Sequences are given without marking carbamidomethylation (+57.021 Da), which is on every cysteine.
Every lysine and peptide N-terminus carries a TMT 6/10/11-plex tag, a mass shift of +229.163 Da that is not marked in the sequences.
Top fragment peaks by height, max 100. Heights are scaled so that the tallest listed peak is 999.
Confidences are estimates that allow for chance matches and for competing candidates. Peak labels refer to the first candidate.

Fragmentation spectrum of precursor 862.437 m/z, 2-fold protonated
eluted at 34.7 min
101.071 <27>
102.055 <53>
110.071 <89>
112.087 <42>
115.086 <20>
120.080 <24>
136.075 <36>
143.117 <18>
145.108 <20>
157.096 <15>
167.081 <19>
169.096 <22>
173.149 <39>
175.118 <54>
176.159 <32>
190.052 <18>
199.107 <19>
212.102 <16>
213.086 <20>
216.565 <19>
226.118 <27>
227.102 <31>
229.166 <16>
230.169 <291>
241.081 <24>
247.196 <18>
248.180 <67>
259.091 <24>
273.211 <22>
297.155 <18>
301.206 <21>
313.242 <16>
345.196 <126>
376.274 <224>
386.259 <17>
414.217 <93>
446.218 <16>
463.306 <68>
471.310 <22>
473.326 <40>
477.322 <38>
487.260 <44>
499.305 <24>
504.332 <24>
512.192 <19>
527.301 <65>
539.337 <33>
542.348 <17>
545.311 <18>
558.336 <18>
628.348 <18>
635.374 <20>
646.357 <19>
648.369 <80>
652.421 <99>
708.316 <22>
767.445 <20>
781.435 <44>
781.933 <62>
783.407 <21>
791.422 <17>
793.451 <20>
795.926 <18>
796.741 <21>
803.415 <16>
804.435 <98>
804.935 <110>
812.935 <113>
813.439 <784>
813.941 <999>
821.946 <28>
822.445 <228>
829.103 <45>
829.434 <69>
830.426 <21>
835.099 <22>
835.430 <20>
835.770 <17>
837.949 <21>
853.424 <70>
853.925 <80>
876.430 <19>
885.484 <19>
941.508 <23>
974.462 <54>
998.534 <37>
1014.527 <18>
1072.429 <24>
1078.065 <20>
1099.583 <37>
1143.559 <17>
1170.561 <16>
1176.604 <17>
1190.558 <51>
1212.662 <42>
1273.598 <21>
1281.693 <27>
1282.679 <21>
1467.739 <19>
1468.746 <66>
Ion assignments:
* 136.075 = Imm-Y
* 230.169 = tag ion
* 345.196 = b1
* 376.274 = y1
* 414.217 = b2-H3PO4
* 512.192 = b2
* 527.301 = b3-H3PO4
* 539.337 = y2
* 628.348 = b4-H3PO4
* 652.421 = y3
* 708.316 = b4-H2O
* 767.445 = y4
* 813.439 = p-H3PO4^2+
* 813.941 = p-H3PO4^2+ 13C
* 853.424 = p-H2O^2+
* 853.925 = p-NH3^2+
* 941.508 = y6
* 974.462 = b8-H3PO4
* 998.534 = y7
* 1072.429 = b8
* 1099.583 = y8
* 1212.662 = y9
* 1281.693 = y10-H3PO4
Suggested sequence: DS(+79.97)LTGSSDLYK
How sure: fairly high
Modified residues: phosphorylation on S2; Molecular formula: C66[13C]8H121N14[15N]2O28P; Matched intensity: 55%; Cleavages seen: 9 of 10; Protein: Pumilio homolog 1 (pum1, S6B5C2); Precursor neutral mass: 1722.859 Da

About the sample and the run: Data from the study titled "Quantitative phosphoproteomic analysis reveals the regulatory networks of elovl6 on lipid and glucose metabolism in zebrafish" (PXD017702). The origin of the sample is Danio rerio. Liver lysis in 8 M urea, trypsin digestion, TMT labelling and pooling, high-pH reverse-phase fractionation into 6 fractions, IMAC phosphopeptide enrichment; nanoLC (EASY-nLC 1000) Q Exactive Plus DDA, HCD. Sample details: material: liver; extract: IMAC phosphopeptide enrichment; tmt mix: wild type and elovl6 knockout livers. Digestion enzyme: trypsin. The spectra come from Q Exactive Plus, and fragmentation was by HCD.